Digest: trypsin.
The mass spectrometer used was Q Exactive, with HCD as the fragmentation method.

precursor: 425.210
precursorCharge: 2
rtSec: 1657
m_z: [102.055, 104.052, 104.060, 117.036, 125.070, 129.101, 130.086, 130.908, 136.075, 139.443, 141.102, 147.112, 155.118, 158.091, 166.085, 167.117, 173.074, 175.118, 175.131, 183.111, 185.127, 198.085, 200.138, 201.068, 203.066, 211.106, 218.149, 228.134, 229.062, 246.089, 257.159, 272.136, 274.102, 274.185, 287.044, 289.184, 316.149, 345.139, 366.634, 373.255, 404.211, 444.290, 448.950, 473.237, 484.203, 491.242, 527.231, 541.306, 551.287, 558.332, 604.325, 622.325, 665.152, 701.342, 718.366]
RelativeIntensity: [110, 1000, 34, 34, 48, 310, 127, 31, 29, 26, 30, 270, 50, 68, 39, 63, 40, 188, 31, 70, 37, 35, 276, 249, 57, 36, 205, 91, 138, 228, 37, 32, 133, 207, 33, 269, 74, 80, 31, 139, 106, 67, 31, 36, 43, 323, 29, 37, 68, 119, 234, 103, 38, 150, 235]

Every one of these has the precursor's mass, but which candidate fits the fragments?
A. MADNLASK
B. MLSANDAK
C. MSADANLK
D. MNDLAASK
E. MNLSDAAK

Which one? E, MNLSDAAK. Per candidate, the matched b and y ions number 2 for A, 3 for B, 2 for C, 4 for D and 8 for E.

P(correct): 99%
Assignments:
m/z 104.052: imm. M
m/z 491.242: y5+
m/z 129.101: y1-H2O+
m/z 200.138: y2-H2O+
m/z 147.112: y1+
m/z 289.184: y3+
m/z 718.366: y7+
m/z 604.325: y6+
m/z 246.089: b2+
m/z 218.149: y2+
m/z 701.342: y7-NH3+
m/z 229.062: b2-NH3+
m/z 274.102: internal SDA
m/z 130.086: y1-NH3+
m/z 404.211: y4+
m/z 228.134: internal NL
m/z 345.139: internal SDAA
m/z 316.149: internal LSD
m/z 203.066: internal SD
m/z 473.237: y5-H2O+